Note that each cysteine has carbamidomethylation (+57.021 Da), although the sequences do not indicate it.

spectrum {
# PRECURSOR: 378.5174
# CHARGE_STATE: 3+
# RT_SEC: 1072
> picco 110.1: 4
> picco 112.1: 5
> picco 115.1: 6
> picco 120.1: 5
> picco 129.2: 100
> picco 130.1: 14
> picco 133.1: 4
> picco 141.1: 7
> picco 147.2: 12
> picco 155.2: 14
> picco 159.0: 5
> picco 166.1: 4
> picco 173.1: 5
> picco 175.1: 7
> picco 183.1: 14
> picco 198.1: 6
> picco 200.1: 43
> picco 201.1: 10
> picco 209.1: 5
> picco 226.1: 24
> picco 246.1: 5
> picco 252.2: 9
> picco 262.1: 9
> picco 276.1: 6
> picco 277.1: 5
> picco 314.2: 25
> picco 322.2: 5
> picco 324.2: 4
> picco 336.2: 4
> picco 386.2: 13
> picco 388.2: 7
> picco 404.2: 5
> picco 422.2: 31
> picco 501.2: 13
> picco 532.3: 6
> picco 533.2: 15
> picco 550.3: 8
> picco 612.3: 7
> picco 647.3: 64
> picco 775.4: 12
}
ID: MNIKPQCDK
Match probability: 99%
Modifications: only the fixed ones | Calculated mass: 1132.5369 Da | Precursor error: -5.8 ppm | Cleavages seen: 7 of 8 | Observed mass: 1132.530 Da
Explained peaks: 147.2 y1; 262.1 y2; 422.2 y3; 550.3 y4; 647.3 y5; 324.2 y5^2; 775.4 y6; 388.2 y6^2; 246.1 b2; 129.2 y1-H2O; 404.2 y3-H2O; 532.3 y4-H2O

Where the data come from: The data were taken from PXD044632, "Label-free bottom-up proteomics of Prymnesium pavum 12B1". Sampled organism(s): Prymnesium parvum. Conditions of this sample: strain: 12B1; material: lyophilized cell pellet; extract: tryptic peptides (urea/SDS lysate). The protease used was trypsin. MS/MS on Orbitrap Fusion, fragmentation by HCD. Low-resolution MS/MS; allow 0.5 m/z on fragment masses.